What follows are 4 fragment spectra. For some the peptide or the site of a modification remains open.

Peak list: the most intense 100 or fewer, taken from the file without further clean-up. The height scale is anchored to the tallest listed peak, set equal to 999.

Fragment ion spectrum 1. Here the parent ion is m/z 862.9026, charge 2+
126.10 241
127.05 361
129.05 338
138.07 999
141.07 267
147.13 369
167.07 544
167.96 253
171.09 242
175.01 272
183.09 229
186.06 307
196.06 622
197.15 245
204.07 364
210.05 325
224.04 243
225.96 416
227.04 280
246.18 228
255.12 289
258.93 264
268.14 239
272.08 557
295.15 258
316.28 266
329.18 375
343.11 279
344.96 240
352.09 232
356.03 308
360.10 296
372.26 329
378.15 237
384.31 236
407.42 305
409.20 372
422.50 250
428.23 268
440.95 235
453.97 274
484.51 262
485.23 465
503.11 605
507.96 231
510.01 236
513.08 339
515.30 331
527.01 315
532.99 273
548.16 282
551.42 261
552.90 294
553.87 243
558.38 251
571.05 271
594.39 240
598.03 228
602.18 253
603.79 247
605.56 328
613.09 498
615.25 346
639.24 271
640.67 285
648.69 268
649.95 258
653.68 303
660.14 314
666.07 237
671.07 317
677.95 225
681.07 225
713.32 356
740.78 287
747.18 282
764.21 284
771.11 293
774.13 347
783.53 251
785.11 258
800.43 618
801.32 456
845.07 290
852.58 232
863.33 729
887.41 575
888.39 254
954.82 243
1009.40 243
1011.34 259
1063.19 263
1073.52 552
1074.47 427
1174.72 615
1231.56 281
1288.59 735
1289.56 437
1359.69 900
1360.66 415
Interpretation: TS(+79.97)PAGGTWSSVVSGVPR
Estimated probability: 90%
Close rivals: T(+79.97)SPAGGTWSSVVSGVPR - 10%
The peaks do not settle the modification site.
Assignments (first sequence): b2-98 (171.09) | y1 (175.01) | y2-17 (255.12) | b3-98 (268.14) | y2 (272.08) | y4 (428.23) | y5 (515.30) | y7 (713.32) | y8 (800.43) | y9 (887.41) | y9 M+1 (888.39) | y10 (1073.52) | y10 M+1 (1074.47) | y11 (1174.72) | y12 (1231.56) | y13 (1288.59) | y13 M+1 (1289.56) | y14 (1359.69) | y14 M+1 (1360.66)

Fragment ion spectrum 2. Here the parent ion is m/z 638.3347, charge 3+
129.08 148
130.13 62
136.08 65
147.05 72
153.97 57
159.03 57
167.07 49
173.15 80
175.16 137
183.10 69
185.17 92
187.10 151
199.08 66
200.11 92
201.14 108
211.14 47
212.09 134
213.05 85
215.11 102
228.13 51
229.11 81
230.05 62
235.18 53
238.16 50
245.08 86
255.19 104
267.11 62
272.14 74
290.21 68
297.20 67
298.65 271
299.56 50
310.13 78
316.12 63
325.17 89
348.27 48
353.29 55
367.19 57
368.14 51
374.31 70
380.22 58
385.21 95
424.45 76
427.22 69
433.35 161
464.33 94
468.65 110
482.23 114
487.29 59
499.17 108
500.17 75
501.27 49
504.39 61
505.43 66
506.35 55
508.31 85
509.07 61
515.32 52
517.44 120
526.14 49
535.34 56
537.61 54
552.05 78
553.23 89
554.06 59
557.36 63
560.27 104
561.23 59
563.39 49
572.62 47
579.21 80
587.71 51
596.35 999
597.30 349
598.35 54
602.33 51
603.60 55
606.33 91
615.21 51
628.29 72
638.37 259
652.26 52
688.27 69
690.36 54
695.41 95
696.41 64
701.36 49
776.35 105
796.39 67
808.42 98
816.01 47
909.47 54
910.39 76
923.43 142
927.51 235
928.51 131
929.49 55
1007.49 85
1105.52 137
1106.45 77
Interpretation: AAS(+79.97)PAKPSSLDLVPNLPR
Estimated probability: 40%
Close rivals: AASPAKPSS(+79.97)LDLVPNLPR - 35%; AASPAKPS(+79.97)SLDLVPNLPR - 25%
The peaks do not settle the modification site.
Assignments (first sequence): y1 (175.16) | b3-98 (212.09) | y2 (272.14) | y5^2 (298.65) | b3 (310.13) | b5-98 (380.22) | y3 (385.21) | y4-17 (482.23) | y4 (499.17) | b11-98^2 (504.39) | b6-98 (508.31) | b11^2 (553.23) | y5-17 (579.21) | y5 (596.35) | y5 M+1 (597.30) | y6 (695.41) | y7 (808.42) | y8 (923.43) | b11-98 (1007.49) | b11 (1105.52) | b11 M+1 (1106.45)

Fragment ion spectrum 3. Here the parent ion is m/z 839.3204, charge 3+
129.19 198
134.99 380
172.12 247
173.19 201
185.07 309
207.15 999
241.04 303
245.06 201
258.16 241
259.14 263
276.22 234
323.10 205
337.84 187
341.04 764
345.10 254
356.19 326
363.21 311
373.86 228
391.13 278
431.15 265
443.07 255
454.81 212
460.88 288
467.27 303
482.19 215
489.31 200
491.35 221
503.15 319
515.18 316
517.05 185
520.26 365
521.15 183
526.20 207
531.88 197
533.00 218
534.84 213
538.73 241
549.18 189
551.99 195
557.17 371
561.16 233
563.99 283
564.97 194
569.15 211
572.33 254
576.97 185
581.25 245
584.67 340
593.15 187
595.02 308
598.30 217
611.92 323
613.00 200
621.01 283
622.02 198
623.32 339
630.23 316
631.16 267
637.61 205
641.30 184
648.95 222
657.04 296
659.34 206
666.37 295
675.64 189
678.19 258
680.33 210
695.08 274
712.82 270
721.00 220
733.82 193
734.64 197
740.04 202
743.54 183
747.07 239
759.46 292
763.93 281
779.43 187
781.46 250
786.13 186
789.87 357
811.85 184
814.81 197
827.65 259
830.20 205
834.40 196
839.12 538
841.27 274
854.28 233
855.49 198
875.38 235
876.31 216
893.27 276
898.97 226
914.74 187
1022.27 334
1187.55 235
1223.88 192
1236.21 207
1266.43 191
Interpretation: NGSLDS(+79.97)PGKQDAEDEEDEEDEK
Estimated probability: 85%
Close rivals: NGS(+79.97)LDSPGKQDAEDEEDEEDEK - 10%
The peaks do not settle the modification site.
Assignments (first sequence): b2 (172.12) | b3-18 (241.04) | y2-18 (258.16) | b3 (259.14) | y2 (276.22) | y3 (391.13) | y4 (520.26) | b10^2 (533.00) | b12-98^2 (576.97) | b13-98^2 (641.30) | y7 (893.27) | y8 (1022.27) | y10 (1266.43)

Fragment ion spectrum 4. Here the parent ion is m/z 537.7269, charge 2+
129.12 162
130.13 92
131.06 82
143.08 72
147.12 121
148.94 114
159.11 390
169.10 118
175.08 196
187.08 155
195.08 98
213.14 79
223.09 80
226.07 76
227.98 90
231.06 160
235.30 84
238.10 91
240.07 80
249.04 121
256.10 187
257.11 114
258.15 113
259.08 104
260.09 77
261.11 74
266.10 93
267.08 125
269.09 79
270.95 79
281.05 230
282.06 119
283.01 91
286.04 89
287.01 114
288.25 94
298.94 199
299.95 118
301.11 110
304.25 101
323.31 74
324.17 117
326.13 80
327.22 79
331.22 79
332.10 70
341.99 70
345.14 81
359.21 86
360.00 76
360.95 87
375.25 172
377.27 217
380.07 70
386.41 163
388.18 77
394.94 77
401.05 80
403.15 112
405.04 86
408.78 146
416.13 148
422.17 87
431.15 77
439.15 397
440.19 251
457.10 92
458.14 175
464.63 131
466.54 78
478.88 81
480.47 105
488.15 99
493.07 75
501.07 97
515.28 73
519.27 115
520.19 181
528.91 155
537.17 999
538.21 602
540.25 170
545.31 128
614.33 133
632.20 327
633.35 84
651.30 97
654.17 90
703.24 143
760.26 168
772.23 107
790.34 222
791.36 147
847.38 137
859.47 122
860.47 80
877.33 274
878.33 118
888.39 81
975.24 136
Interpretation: VSSASST(+79.97)AER
Estimated probability: 55%
Close rivals: VSSASS(+79.97)TAER - 40%
The peaks do not settle the modification site.
Assignments (first sequence): a2 (159.11) | b2-18 (169.10) | y1 (175.08) | b2 (187.08) | b3-18 (256.10) | y2 (304.25) | b4 (345.14) | y3 (375.25) | y4-98 (458.14) | b6 (519.27) | parent-18^2 (528.91) | y5-98 (545.31) | y6-98 (632.20) | y6-98 M+1 (633.35) | y7-98 (703.24) | y8-98 (790.34) | y8-98 M+1 (791.36) | y9-98 (877.33) | y9-98 M+1 (878.33) | y8 (888.39) | y9 (975.24)

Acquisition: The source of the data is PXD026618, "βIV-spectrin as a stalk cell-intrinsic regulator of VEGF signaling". The material is from Mus musculus. The mass spectrometer was Orbitrap Fusion Lumos. Expect fragment mass errors of up to 0.5 m/z.